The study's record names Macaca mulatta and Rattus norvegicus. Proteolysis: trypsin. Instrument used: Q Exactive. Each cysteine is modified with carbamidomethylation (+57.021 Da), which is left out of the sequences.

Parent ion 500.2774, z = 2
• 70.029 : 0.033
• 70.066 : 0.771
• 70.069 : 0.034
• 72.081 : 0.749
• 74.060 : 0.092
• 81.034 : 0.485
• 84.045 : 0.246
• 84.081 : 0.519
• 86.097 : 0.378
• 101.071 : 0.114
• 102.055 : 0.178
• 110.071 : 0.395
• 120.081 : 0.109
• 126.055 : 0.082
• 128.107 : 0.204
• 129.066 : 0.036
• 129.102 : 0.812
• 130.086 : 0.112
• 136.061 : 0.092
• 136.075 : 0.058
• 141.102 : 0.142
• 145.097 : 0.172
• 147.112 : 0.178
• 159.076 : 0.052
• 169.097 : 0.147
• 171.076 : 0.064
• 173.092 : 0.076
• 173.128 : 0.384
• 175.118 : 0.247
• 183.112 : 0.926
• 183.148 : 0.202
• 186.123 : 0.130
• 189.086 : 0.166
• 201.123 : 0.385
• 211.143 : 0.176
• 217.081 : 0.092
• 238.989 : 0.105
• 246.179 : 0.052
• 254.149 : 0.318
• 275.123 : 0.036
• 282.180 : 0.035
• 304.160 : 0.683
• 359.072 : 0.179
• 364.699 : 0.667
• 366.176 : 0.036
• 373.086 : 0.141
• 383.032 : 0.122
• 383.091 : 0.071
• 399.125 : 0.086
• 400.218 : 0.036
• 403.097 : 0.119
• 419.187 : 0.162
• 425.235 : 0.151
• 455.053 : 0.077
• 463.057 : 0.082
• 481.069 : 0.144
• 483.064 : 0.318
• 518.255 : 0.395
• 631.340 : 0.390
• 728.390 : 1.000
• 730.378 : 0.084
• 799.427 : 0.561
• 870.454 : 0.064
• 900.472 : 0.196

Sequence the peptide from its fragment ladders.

The precursor ion at m/z 500.2774 carries charge 2+, so its neutral mass is 998.540 Da.

y series | from C-terminus | start H2O + H+ (19.018):
y1 175.118: +156.100 = R
y2 304.160: +129.042 = E
y3 419.187: +115.027 = D
y4 518.255: +99.068 = V
y5 631.340: +113.085 = L/I
y6 728.390: +97.050 = P
y7 799.427: +71.037 = A
y8 900.472: +101.045 = T
MH+ - last y ion: 99.08 = V

We match the spectrum to VTAPLVDER, calculated mass 998.540 Da. Telling L from I takes more than these masses.

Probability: 99%
Annotated peaks: imm P 70.066, imm V 72.081, imm T 74.060, imm E-H2O 84.045, imm L/I 86.097, imm E 102.055, internal AP-CO 141.102, internal TA-CO 145.097, internal AP 169.097, internal TA 173.092, a2 173.128, y1 175.118, b2-H2O 183.112, internal PL-CO 183.148, b2 201.123, internal PL 211.143, b3-H2O 254.149, internal APL 282.180, y2 304.160, y6++ 364.699, y7++ 400.218, y3 419.187, internal PLVD 425.235, y4 518.255, y5 631.340, y6 728.390, y7 799.427, y8 900.472